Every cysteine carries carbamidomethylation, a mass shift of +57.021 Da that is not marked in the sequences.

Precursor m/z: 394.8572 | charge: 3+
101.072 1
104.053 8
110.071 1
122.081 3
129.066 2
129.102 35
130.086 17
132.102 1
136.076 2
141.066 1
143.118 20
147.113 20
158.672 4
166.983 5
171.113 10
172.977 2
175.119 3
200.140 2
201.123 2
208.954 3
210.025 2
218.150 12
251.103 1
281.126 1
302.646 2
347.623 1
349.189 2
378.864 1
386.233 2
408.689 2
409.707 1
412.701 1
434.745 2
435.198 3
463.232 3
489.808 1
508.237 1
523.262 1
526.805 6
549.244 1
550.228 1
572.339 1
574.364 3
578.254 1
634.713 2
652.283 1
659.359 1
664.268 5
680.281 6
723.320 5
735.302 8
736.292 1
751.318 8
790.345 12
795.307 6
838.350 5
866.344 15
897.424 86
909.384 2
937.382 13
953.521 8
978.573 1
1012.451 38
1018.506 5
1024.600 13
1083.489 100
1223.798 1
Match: VADYRDNMAK
Match confidence: 0.99
PTMs: none
Monoisotopic mass: 1181.5499 Da
Bonds covered: 8 of 9
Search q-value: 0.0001
Protein match: Glutaredoxin 2 (grxB, P0AC61)
Position in protein: 194-203
Stretches of unproven order: Y4-R5
Fragment ions: 1083.489 [y9+]; 897.424 [y7+]; 1012.451 [y8+]; 129.102 [y1-H2O+]; 147.113 [y1+]; 143.118 [a2+]; 130.086 [y1-NH3+]; 218.150 [y2+]; 171.113 [b2+]; 104.053 [imm M]; 463.232 [y4+]; 435.198 [internal DYR]; 200.140 [y2-H2O+]; 408.689 [b7-H2O++]; 349.189 [y3+]; 136.076 [imm Y]; 201.123 [y2-NH3+]; 550.228 [internal DYRD]; 578.254 [y5+]; 549.244 [internal YRDN]

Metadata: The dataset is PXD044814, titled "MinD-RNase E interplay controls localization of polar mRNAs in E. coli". Biological source: Escherichia coli. The sample: strain: chi1488 (minicell-producing); material: minicells (cell poles); extract: anti-GFP pull-down of MS2-GFP-bound RNA, on-bead tryptic digest. Cleaved with trypsin. Run on Q Exactive Plus. Peaks come from MaxQuant's processed lists, in which most multiply charged fragments are given as 1+.